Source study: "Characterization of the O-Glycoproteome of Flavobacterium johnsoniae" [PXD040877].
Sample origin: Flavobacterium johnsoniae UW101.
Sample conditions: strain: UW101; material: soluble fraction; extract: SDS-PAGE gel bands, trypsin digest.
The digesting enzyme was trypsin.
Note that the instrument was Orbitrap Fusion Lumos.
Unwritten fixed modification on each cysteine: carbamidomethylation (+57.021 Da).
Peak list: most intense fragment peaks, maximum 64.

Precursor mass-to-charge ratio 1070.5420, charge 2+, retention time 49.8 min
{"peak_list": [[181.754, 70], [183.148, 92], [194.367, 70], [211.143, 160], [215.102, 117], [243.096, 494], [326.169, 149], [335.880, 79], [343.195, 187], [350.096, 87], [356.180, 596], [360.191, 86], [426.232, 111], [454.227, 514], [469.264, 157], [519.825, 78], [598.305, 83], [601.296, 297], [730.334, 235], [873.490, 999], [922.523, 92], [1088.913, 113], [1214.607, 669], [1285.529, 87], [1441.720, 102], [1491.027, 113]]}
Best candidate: [+26.0157]-SELLETNIPEDPINLFNR [40%] / something unlisted [60%]
Identified fragments:
IP-CO internal: 183.15
IP internal: 211.14
a2: 215.10
b2: 243.10
DPI internal: 326.17
b3: 356.18
TNIP internal: 426.23
NIPE internal: 454.23
b4: 469.26
b5: 598.31
y7: 873.49
y10: 1214.61